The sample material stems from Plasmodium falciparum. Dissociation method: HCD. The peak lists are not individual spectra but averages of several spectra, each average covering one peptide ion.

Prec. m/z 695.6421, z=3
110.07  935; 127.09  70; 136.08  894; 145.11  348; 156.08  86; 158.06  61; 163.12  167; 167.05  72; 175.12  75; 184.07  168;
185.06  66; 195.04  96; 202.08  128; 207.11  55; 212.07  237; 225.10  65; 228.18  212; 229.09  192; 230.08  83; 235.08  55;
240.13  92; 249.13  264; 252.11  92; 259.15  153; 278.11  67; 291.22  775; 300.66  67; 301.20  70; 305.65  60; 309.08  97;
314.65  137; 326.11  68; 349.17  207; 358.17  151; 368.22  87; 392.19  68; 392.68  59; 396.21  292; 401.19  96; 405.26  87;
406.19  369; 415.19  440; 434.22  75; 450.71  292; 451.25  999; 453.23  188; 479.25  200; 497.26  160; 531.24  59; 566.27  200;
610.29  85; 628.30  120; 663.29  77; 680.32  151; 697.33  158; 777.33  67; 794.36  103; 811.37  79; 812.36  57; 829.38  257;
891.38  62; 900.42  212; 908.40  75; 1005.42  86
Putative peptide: [iTRAQ4plex]-NHTMSNAYNNNNDC[Carbamidomethyl]K[iTRAQ4plex]
P(correct): 99%
Mods: an iTRAQ 4-plex tag on the N-terminus, carbamidomethylation on C14 and an iTRAQ 4-plex tag on K15 | Formula: C77[13C]6H129N27[15N]2O30S2 | Calculated mass: 2083.9044 Da | Share of listed intensity explained: 80% | Bonds covered: 13 of 14 | Order taken from the database: Y8-N9
Annotated peaks:
110.07  imm. H
136.08  imm. Y
145.11  tag ion
184.07  internal-SN-H2O
202.08  internal-SN
229.09  internal-NN
230.08  internal-ND
240.13  b3-H2O++
249.13  b3++
259.15  b1
278.11  internal-YN
291.22  y1
305.65  b4-H2O++
314.65  b4++
349.17  b5-H2O++
358.17  b5++
368.22  a2
396.21  b2
406.19  b6-H2O++
415.19  b6++
434.22  y2-NH3
450.71  b7++
451.25  y2
479.25  b3-H2O
497.26  b3
566.27  y3
610.29  b4-H2O
628.30  b4
663.29  y4-NH3
680.32  y4
697.33  b5-H2O
777.33  y5-NH3
794.36  y5
811.37  b6-H2O
812.36  b6-NH3
829.38  b6
891.38  y6-NH3
900.42  b7
908.40  y6
1005.42  y7-NH3